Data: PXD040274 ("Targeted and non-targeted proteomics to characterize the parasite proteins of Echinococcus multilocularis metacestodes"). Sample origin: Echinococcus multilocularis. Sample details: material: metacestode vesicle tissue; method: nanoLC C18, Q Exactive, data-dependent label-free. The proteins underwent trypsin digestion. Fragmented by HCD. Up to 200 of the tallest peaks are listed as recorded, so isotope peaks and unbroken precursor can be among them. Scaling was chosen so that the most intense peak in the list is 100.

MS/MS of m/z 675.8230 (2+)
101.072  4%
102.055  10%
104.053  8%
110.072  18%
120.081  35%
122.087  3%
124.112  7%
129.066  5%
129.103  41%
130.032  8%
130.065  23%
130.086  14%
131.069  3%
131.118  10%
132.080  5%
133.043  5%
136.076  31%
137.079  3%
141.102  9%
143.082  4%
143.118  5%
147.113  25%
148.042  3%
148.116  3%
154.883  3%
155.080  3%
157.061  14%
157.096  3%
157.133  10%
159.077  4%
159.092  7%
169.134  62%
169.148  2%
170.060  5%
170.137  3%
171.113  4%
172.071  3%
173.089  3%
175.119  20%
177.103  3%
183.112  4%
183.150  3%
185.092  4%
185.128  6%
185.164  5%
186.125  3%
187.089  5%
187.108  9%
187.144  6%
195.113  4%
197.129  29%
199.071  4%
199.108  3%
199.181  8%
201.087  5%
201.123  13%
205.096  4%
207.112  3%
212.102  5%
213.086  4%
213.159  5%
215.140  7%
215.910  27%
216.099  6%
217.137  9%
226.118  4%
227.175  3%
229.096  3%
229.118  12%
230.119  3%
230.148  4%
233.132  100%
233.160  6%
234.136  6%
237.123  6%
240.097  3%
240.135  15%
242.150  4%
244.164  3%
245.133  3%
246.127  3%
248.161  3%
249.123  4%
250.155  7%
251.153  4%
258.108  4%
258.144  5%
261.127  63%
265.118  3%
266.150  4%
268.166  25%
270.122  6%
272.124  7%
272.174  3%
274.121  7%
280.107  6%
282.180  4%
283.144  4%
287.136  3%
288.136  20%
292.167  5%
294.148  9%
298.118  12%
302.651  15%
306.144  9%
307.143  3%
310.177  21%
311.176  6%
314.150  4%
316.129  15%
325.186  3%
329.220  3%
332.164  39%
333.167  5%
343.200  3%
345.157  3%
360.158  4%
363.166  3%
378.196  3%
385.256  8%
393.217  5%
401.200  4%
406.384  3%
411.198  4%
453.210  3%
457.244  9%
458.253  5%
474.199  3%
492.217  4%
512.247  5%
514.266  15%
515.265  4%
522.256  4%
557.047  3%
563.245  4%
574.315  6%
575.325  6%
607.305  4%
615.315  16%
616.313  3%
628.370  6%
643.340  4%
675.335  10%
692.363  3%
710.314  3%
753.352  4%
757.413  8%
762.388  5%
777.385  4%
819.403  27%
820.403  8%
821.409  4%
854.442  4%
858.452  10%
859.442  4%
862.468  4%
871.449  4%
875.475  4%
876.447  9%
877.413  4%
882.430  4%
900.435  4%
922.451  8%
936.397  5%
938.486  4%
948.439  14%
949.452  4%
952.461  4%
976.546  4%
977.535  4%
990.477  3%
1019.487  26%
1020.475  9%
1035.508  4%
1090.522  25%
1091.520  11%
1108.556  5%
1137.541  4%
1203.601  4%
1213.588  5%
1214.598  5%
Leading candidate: M[Oxidation]LAAEGFTGFYK
Match confidence: 0.99
Formula: C63H91N13O18S | Monoisotopic mass: 1349.6326 Da | Error: -0.8 ppm | Intensity explained: 45% | Bond coverage: 11 of 11 | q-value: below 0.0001 | From protein: Voltage dependent calcium channel (EmuJ_000137900, A0A077RF79) | Location: 159-170 | Species: Echinococcus multilocularis | Residues whose order the peaks leave open: none
Identified fragments:
imm. E 102.055
imm. M 104.053
imm. F 120.081
y1-H2O+ 129.103
y1-NH3+ 130.086
imm. Y 136.076
imm. Y 13C 137.079
y1+ 147.113
y1+ 13C 148.116
b2-CH4SO+ 197.129
a2+ 233.132
a2+ 13C 234.136
int AEG-H2O 240.097
int AEG 258.108
b2+ 261.127
b3-CH4SO+ 268.166
int AAE 272.124
int GFT-H2O 288.136
y2-H2O+ 292.167
int GFT 306.144
y2+ 310.177
b3-H2O+ 314.150
b3+ 332.164
b3+ 13C 333.167
int GFTG 363.166
y7-H2O++ 401.200
y3+ 457.244
y4+ 514.266
y4+ 13C 515.265
y5+ 615.315
y6+ 762.388
y7+ 819.403
y7+ 13C 820.403
y7+ 13C2 821.409
y8+ 948.439
y9+ 1019.487
y10+ 1090.522
y10+ 13C 1091.520
y11+ 1203.601